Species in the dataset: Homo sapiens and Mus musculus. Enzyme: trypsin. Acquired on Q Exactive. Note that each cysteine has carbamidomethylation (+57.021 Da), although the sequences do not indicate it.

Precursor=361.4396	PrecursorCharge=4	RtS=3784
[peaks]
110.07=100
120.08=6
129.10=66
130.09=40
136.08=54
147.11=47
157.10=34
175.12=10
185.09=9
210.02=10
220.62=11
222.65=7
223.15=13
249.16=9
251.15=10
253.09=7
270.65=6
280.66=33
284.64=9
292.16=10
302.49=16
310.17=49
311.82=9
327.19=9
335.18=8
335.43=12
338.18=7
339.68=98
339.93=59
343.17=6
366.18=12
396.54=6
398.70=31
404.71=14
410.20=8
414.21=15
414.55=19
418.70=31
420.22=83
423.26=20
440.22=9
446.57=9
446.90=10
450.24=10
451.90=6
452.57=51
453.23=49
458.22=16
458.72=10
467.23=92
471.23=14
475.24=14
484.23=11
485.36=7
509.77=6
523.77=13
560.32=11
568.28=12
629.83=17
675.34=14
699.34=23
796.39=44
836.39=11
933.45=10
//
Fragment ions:
m/z 147.11: y1
m/z 310.17: y2
m/z 423.26: y3
m/z 560.32: y4
m/z 280.66: y4++
m/z 675.34: y5
m/z 338.18: y5++
m/z 396.54: y9+++
m/z 629.83: y10++
m/z 420.22: y10+++
m/z 452.57: y11+++
m/z 339.68: y11++++
m/z 185.09: b2
m/z 129.10: y1-H2O
m/z 130.09: y1-NH3
m/z 292.16: y2-H2O
m/z 450.24: y7-NH3++
m/z 157.10: a2
m/z 343.17: internal ARD
m/z 366.18: internal LDH
m/z 414.21: internal HIY
m/z 440.22: internal PARD
m/z 471.23: internal ARDQ
m/z 568.28: internal PARDQ
m/z 110.07: imm H
m/z 136.08: imm Y
m/z 339.93: y11++++ 13C
Call: SPARDQLDHIYK
Est. probability: 0.99
Modifications: none
Formula: C63H99N19O20
Theoretical neutral mass: 1441.7314 Da
Precursor mass error: -1.4 ppm
Protein: Clustered mitochondria protein homolog (Cluh, Q5SW19)
Organism: Mus musculus
Precursor neutral mass: 1441.729 Da